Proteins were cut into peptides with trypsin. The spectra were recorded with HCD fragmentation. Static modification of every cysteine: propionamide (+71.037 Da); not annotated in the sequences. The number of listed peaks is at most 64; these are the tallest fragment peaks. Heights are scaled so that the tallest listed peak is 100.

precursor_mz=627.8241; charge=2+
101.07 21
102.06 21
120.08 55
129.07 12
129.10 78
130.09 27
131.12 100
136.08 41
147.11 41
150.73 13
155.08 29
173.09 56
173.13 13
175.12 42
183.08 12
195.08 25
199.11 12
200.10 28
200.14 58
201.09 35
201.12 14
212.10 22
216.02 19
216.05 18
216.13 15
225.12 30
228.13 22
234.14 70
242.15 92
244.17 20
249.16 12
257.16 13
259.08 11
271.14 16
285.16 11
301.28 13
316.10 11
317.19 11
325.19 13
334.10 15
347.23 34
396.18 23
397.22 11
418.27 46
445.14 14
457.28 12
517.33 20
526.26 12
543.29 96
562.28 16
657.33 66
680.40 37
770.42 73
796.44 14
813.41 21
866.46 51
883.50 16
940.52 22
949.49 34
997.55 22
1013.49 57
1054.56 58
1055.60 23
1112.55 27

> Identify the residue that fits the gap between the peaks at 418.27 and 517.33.
Measured gap 99.06 versus residue mass 99.07: a match to valine (V).

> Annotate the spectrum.
y1 (147.11); y2 (234.14); y3 (347.23); y4 (418.27); y5 (517.33); y6 (680.40); y8 (866.46); y9 (1013.49); b2 (242.15); y1-H2O (129.10); y1-NH3 (130.09); y2-H2O (216.13); b2-NH3 (225.12); b3-CH4SO (325.19); internal-M[+15.9949]GE-H2O (316.10); internal-M[+15.9949]GE (334.10); Q immonium (101.07); E immonium (102.06); Y immonium (136.08)

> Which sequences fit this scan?
LQM[+15.9949]GEYVALSK 99%

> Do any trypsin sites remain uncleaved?
Missed sites: 0.

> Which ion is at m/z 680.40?
Ion y6 is the peak at m/z 680.40: the last 6 residues (YVALSK), charge 1+.